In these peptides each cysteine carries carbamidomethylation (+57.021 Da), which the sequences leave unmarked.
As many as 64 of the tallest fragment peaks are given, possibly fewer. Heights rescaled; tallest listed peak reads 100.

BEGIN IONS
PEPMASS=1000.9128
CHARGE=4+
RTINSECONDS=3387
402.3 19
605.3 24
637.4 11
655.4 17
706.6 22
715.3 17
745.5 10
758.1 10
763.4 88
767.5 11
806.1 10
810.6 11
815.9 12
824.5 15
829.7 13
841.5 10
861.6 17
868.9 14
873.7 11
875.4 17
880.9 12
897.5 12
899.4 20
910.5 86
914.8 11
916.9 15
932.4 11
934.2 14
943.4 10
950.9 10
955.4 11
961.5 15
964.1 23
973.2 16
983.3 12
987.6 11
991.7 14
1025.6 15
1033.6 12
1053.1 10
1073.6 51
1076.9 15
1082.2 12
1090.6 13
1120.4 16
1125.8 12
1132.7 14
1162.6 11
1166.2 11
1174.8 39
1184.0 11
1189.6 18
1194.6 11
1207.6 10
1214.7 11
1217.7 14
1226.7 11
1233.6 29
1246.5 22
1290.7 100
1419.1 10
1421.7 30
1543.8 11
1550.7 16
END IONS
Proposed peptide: QCIPCGPGNKGNCFGPSICCGEEMGCYFGTSETLR
Certainty: 90%
Runners-up: n/a
Mods: only the fixed ones
Molecular formula: C163H250N48O56S7
Calculated mass: 3999.6235 Da
Mass error: -0.4 ppm
Bond coverage: 13 of 34
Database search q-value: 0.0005
Protein match: Vasotocin-neurophysin VT-like isoform X2 (LOC110091671, A0A6J0VH49)
Precursor neutral mass: 3999.622 Da
Order not fixed by the main ion series: Q1-I3, P4-G15, P16-I18, G21-E22, G29-T30, S31-R35
Peaks accounted for: 402.3 b3, 605.3 y5, 745.5 y7-H2O, 763.4 y7, 824.5 b15 2+, 868.9 y15 2+, 910.5 y8, 964.1 b18-H2O 2+, 973.2 b18 2+, 1053.1 b19 2+, 1073.6 y9, 1233.6 y10, 1290.7 y11, 1421.7 y12, 1550.7 y13

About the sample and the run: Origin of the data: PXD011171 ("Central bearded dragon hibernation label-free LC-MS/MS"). Sample species: Pogona vitticeps. Tissue homogenized in RIPA buffer with protease inhibitors, trypsin digestion, nanoLC C18 60 min gradient, Orbitrap Fusion Lumos positive DDA, HCD with ion-trap MS2, label-free quantification, Mascot search. Cleaved with trypsin. Acquired on Orbitrap Fusion Lumos. Fragments were measured at unit resolution, so match them within 0.5 m/z.